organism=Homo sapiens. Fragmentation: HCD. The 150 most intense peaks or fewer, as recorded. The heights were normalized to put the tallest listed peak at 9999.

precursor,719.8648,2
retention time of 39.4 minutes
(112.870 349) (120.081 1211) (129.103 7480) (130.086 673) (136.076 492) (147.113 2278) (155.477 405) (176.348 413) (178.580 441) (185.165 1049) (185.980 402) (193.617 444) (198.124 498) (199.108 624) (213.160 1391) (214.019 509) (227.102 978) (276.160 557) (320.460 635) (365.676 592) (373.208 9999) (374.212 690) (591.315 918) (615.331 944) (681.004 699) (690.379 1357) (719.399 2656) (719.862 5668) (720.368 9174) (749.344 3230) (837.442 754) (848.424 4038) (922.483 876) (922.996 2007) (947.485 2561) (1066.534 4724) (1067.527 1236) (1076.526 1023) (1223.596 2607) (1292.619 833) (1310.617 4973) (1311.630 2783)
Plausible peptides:
1. KSFEVVFNDPEK	99%
Mods: none | Calculated monoisotopic mass: 1437.7140 Da | Organism: Homo sapiens
Identified fragments: 120.081 [Imm-F] | 129.103 [y1-H2O] | 130.086 [y1-NH3] | 147.113 [y1] | 198.124 [b2-H2O] | 199.108 [b2-NH3] | 227.102 [int. PE] | 276.160 [y2] | 373.208 [y3] | 374.212 [y3 isotope] | 591.315 [b5] | 690.379 [b6] | 719.862 [parent++] | 720.368 [parent++ isotope] | 749.344 [y6] | 837.442 [b7] | 848.424 [y7] | 947.485 [y8] | 1066.534 [b9] | 1076.526 [y9] | 1223.596 [y10] | 1292.619 [b11] | 1310.617 [y11] | 1311.630 [y11 isotope]